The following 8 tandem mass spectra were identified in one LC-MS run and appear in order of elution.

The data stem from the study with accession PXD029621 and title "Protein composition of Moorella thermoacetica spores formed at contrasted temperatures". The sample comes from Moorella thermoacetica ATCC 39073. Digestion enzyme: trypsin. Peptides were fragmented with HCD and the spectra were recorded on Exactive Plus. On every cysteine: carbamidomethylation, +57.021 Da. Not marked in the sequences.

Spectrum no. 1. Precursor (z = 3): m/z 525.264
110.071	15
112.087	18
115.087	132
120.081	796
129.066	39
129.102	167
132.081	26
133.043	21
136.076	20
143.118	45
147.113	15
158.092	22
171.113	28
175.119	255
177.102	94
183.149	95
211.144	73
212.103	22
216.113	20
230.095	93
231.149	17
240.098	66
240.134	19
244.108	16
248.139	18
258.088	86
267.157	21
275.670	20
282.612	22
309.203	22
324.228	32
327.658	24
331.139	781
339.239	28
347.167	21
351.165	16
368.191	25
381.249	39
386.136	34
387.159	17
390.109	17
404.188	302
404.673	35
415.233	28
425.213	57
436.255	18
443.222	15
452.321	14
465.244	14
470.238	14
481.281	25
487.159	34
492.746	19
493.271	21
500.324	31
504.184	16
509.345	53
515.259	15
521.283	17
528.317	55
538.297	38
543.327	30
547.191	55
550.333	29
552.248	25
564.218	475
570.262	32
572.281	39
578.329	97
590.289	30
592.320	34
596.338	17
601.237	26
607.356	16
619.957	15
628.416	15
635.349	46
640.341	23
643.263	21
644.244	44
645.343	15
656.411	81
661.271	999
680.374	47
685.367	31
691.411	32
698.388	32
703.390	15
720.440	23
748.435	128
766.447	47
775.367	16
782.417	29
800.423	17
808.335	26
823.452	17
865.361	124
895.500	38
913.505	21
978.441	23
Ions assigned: 661.271 y6, 120.081 immonium F, 331.139 y6^2, 564.218 y5, 404.188 y4, 175.119 y1, 748.435 b7-18, 865.361 y8, 578.329 b5-18, 183.149 int(PI-28), 230.095 int(PC-28), 258.088 int(PC), 211.144 int(PI), 240.098 b2-18, 528.317 int(PIIGF), 547.191 y5-17, 766.447 b7, 143.118 int(IG-28), 644.244 y6-17, 381.249 int(PIIG), 895.500 b8-18, 404.673 y7^2, 487.159 int(PCGGD), 691.411 b6-18, 324.228 int(PII), 171.113 int(IG), 415.233 int(IGFP), 339.239 int(KPI), 808.335 y7, 368.191 b3-18, 978.441 y9, 282.612 y5^2, 158.092 y1-17, 643.263 y6-18, 913.505 b8, 133.043 immonium C(cam), 347.167 y3, 112.087 immonium R-17, 596.338 b5, 390.109 int(CGGD), 387.159 y4-17, 452.321 int(KPII), 465.244 b4-18
Interpretation: EQKPIIGFPCGGDR
How sure: 99%
Formula: C68H108N20O21S; Backbone bonds with an ion: 8 of 13; Precursor neutral mass: 1572.770 Da

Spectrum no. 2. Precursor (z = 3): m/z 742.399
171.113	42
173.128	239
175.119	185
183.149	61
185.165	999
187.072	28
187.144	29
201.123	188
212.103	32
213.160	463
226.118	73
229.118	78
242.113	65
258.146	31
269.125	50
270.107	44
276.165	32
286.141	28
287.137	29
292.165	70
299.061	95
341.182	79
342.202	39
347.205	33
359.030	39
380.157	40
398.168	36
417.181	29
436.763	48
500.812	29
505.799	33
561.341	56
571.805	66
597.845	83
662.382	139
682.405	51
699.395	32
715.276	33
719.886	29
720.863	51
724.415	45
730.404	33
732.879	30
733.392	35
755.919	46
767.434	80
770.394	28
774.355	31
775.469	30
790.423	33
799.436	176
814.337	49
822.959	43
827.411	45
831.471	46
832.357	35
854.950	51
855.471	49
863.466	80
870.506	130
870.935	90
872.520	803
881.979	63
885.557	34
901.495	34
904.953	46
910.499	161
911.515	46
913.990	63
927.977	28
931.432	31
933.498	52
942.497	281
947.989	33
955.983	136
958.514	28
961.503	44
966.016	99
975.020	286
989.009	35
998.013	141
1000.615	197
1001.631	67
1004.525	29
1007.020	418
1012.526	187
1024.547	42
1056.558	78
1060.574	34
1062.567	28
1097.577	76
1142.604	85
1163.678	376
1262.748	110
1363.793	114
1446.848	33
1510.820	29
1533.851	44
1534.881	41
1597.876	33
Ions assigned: 185.165 a2, 872.520 y8, 213.160 b2, 1007.020 y18^2, 1163.678 y10, 975.020 y18-64^2, 942.497 y17^2, 173.128 int(TV-28), 1000.615 y9, 201.123 int(TV), 175.119 y1, 799.436 y14^2, 910.499 y17-64^2, 998.013 y18-18^2, 662.382 y6, 1363.793 y12, 1262.748 y11, 767.434 y14-64^2, 863.466 y15^2, 229.118 int(VE), 1056.558 y19^2, 292.165 int(YK), 913.990 y16^2, 561.341 y5, 933.498 y17-18^2, 854.950 y15-17^2, 682.405 y12^2, 269.125 int(GTQ-18), 436.763 y8^2, 755.919 y13^2, 831.471 y15-64^2, 342.202 b3, 1597.876 y14, 347.205 y3, 790.423 y14-18^2, 276.165 y2, 775.469 y7, 500.812 y9^2, 1510.820 y13, 287.137 int(GTQ), 286.141 int(VEG), 187.072 int(EG)
Interpretation: IVEGTQSM(+15.99)TVYKPITTLATR
How sure: 99%
Formula: C97H165N25O32S; Backbone bonds with an ion: 18 of 19; Protein match: D-xylose-binding periplasmic protein (Moth_2022, Q2RGX1); Precursor neutral mass: 2224.175 Da

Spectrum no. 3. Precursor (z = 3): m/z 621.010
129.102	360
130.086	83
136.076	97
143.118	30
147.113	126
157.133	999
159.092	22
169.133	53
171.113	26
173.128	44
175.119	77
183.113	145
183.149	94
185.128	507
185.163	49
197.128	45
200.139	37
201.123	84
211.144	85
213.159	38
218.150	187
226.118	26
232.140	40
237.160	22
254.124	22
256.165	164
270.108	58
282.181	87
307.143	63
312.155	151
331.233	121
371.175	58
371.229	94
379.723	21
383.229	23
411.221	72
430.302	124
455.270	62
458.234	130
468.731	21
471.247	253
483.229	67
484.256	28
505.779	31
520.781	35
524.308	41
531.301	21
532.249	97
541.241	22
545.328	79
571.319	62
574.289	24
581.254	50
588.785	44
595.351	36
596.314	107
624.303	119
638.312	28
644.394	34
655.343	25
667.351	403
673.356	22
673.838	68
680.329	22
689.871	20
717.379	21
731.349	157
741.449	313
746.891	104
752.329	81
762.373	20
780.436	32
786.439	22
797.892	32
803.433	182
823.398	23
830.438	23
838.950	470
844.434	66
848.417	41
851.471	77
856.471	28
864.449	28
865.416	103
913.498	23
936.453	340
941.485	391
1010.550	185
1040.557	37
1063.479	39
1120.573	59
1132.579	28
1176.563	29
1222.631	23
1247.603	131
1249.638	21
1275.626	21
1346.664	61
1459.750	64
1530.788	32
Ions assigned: 157.133 a2, 185.128 b2, 838.950 y16^2, 129.102 y1-18, 741.449 y7, 218.150 y2, 1010.550 y10, 803.433 y15^2, 256.165 b3, 312.155 int(DPV), 147.113 y1, 430.302 y4, 331.233 y3, 746.891 y14^2, 371.229 y7^2, 201.123 y2-17, 130.086 y1-17, 545.328 y5, 851.471 b8, 411.221 int(PVDV), 483.229 int(NRPD), 455.270 int(ALNR), 1120.573 b11, 270.108 int(DPG), 169.133 int(PV-28), 581.254 int(PGDPVD), 185.163 int(VL-28), 197.128 int(PV), 524.308 int(PVDVL), 213.159 int(VL), 200.139 y2-18, 644.394 y6, 1530.788 b15, 505.779 y10^2, 856.471 y8, 1222.631 y12, 913.498 y9, 830.438 y16-17^2, 689.871 y13^2
Interpretation: ALALNRPDPGDPVDVLAK
How sure: 99%
Formula: C82H137N23O26; Backbone bonds with an ion: 15 of 17; Precursor neutral mass: 1860.008 Da

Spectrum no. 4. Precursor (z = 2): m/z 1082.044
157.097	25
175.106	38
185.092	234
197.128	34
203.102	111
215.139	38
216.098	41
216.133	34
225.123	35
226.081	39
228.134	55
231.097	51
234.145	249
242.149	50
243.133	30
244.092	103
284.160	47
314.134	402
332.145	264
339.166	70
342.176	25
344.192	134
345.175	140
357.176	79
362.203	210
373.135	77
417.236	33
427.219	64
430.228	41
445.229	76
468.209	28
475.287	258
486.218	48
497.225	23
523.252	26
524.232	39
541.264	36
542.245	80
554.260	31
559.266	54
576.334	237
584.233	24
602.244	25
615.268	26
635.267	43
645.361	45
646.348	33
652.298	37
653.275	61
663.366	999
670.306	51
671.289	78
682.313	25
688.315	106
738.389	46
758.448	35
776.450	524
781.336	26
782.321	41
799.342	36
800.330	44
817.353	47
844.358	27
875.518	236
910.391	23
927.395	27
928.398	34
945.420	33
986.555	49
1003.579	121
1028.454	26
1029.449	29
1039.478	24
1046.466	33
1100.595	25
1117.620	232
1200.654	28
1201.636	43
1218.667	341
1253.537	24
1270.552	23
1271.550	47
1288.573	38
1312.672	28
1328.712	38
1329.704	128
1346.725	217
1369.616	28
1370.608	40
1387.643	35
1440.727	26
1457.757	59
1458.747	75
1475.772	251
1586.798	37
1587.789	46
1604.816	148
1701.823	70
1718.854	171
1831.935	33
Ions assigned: 663.366 y6, 776.450 y7, 314.134 b3-18, 1218.667 y11, 332.145 b3, 475.287 y4, 1475.772 y13, 234.145 y2, 576.334 y5, 875.518 y8, 185.092 b2-18, 1117.620 y10, 1346.725 y12, 362.203 y3, 1718.854 y15, 1604.816 y14, 345.175 y3-17, 344.192 y3-18, 1329.704 y12-17, 1003.579 y9, 203.102 b2, 688.315 b6, 244.092 int(NE), 542.245 b5-17, 357.176 int(ELN), 671.289 b6-17, 373.135 int(NEE), 445.229 b4, 1458.747 y13-17, 339.166 int(ELN-18), 1701.823 y15-17, 427.219 b4-18, 1457.757 y13-18, 228.134 int(LN), 559.266 b5, 670.306 b6-18, 231.097 int(TE), 242.149 int(LQ), 986.555 y9-17, 486.218 int(ELNE), 817.353 b7, 738.389 y13^2, 1587.789 y14-17, 645.361 y6-18, 800.330 b7-17, 1201.636 y11-17, 216.098 int(TN), 430.228 int(STLQ), 1370.608 b12-17, 226.081 int(NE-18), 175.106 a2, 1328.712 y12-18, 1288.573 b11, 215.139 int(TL), 1586.798 y14-18, 541.264 b5-18, 799.342 b7-18, 1387.643 b12, 225.123 int(EL-18), 197.128 int(TL-18), 216.133 y2-18, 1046.466 b9, 945.420 b8, 417.236 a4, 1831.935 y16, 243.133 int(EL), 1029.449 b9-18+i, 1369.616 b12-18, 1200.654 y11-18, 1028.454 b9-18, 1100.595 y10-17, 342.176 int(NQV), 1270.552 b11-18
Interpretation: TTELNEEQTNQVISTLQSK
How sure: 99%
Formula: C89H151N25O37; Backbone bonds with an ion: 16 of 18; Precursor neutral mass: 2162.073 Da

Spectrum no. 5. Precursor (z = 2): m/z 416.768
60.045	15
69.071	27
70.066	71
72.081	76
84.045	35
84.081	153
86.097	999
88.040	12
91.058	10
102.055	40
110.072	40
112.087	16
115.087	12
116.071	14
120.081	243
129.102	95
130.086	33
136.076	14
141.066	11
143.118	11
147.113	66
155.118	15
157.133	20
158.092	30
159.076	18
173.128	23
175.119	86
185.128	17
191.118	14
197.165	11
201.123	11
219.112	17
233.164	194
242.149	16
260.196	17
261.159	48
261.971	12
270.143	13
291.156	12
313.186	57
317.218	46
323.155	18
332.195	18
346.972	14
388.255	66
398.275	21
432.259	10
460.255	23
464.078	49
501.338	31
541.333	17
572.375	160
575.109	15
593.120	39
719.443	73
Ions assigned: 86.097 immonium L/I, 120.081 immonium F, 233.164 a2, 572.375 y6, 84.081 immonium K-17, 129.102 y1-18, 719.443 y7, 147.113 y1, 388.255 y4, 313.186 int(AIAG), 261.159 b2, 317.218 y3, 130.086 y1-17, 501.338 y5, 157.133 int(AI-28), 332.195 b3, 185.128 int(AI), 219.112 int(FA), 260.196 y2, 242.149 int(IAG), 191.118 int(FA-28)
Interpretation: IFAIAGIK
How sure: 99%
Formula: C41H69N9O9; Backbone bonds with an ion: 7 of 7; Precursor neutral mass: 831.521 Da

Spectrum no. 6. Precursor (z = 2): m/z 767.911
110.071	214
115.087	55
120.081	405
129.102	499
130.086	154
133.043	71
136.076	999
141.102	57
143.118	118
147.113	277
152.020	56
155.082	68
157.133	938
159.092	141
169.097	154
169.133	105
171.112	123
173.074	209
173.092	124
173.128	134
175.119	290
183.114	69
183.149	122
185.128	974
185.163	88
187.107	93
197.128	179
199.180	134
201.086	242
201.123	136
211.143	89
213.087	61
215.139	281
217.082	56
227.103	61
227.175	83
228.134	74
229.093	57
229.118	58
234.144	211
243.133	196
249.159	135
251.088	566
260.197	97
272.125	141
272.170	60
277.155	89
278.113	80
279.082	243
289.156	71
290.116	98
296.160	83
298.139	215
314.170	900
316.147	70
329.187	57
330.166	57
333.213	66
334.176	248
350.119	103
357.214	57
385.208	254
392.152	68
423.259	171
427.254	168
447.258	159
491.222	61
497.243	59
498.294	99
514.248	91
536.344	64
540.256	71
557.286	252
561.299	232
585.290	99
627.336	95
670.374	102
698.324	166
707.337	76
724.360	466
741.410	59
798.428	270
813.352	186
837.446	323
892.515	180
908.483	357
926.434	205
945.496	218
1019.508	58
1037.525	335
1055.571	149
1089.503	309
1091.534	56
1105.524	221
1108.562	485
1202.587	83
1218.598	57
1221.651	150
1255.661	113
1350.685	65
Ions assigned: 136.076 immonium Y, 185.128 b2, 157.133 a2, 314.170 b3, 129.102 y1-18, 1108.562 y10, 724.360 y6, 908.483 y8, 1037.525 y9, 837.446 y7, 215.139 int(IE-28), 147.113 y1, 385.208 int(IAEA), 201.086 int(AE), 561.299 y5, 234.144 y2, 243.133 int(IE), 427.254 b4, 447.258 y4, 169.097 int(VS-18), 130.086 y1-17, 1221.651 y11, 272.125 int(AEA), 249.159 int(IY-28), 173.092 int(AE-28), 498.294 b5, 627.336 b6, 187.107 int(VS), 277.155 int(IY), 296.160 b3-18, 278.113 int(YN), 707.337 y6-17, 333.213 y3, 1350.685 y12, 491.222 int(YNNV), 1019.508 y9-18, 229.093 int(NN), 1091.534 y10-17
Interpretation: AIEIAEAIYNNVSK
How sure: 99%
Formula: C68H111N17O23; Backbone bonds with an ion: 12 of 13; Precursor neutral mass: 1533.807 Da

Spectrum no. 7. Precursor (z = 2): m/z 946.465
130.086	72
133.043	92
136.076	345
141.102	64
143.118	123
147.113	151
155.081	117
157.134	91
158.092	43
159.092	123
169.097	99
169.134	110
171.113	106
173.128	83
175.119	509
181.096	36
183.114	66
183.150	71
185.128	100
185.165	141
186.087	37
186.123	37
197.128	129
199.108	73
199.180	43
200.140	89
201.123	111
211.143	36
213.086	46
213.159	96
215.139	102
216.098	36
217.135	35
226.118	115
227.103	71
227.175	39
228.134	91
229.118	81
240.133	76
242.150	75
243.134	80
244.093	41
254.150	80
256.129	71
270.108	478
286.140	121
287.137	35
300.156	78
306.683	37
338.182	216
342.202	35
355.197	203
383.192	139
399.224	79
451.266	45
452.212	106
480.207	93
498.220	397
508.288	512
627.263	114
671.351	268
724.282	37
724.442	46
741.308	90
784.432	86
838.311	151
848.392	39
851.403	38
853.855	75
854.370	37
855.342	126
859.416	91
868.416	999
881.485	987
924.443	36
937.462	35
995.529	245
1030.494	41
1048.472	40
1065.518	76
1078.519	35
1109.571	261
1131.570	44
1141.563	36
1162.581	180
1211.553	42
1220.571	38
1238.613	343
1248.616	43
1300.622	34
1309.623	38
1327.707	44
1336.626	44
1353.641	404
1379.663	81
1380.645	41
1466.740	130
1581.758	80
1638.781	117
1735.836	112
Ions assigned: 868.416 y15^2, 881.485 y7, 508.288 y4, 175.119 y1, 270.108 int(PGD), 1353.641 y11, 498.220 int(PGDLD), 136.076 immonium Y, 1238.613 y10, 671.351 y5, 1109.571 y9, 995.529 y8, 338.182 y2, 383.192 int(PGDL), 197.128 int(VP), 143.118 int(GL-28), 286.140 int(GDL), 155.081 int(PG), 1638.781 y14, 627.263 int(PGDLDE), 1735.836 y15, 201.123 int(DL-28), 169.134 int(VP-28), 171.113 int(GL), 859.416 y15-18^2, 784.432 y6, 229.118 int(DL), 1581.758 y13, 254.150 b3, 183.150 int(PL-28), 451.266 y3, 1336.626 y11-17, 158.092 y1-17, 244.093 int(EN), 211.143 int(PL), 216.098 int(EN-28), 937.462 precursor-18^2
Interpretation: GVPGDLDENNPLYGLYR
How sure: 99%
Formula: C84H126N22O28; Backbone bonds with an ion: 14 of 16; Precursor neutral mass: 1890.915 Da

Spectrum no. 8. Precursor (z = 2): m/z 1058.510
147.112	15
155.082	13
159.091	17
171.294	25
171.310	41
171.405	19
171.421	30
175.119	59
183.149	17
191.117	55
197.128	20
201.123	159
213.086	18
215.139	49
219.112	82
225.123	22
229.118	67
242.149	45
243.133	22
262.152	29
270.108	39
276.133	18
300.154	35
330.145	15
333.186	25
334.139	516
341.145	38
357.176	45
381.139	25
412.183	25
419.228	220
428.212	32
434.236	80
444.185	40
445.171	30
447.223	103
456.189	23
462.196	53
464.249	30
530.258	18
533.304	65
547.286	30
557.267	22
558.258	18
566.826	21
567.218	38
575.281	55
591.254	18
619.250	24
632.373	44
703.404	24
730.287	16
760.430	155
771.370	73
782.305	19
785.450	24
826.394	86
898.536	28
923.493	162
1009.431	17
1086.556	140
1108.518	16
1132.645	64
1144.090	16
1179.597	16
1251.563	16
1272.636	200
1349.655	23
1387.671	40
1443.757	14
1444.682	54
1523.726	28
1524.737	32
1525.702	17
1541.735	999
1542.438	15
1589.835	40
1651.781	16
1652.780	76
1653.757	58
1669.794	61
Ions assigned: 1541.735 y14, 334.139 b3, 419.228 a4, 1272.636 y11, 923.493 y9, 201.123 int(VT), 760.430 y8, 1086.556 y10, 447.223 b4, 826.394 y15-18^2, 219.112 b2, 434.236 y4, 1652.780 y15-17, 771.370 y14^2, 229.118 int(DI), 533.304 y5, 1669.794 y15, 175.119 y1, 575.281 b5, 191.117 a2, 1444.682 y13, 242.149 int(IQ), 357.176 int(DIQ), 632.373 y6, 1387.671 y12, 270.108 int(PGD), 300.154 int(ADI), 428.212 int(ADIQ), 1524.737 y14-18+i, 547.286 a5, 262.152 y2, 1523.726 y14-18, 333.186 y3, 703.404 y7, 619.250 int(PGDWY), 456.189 int(PGDW), 557.267 b5-18, 558.258 b5-17, 159.091 immonium W, 1651.781 y15-18, 155.082 int(PG)
Interpretation: FADIQPGDWYYGAVVTASR
How sure: 99%
Formula: C98H138N24O29; Backbone bonds with an ion: 17 of 18; Precursor neutral mass: 2115.005 Da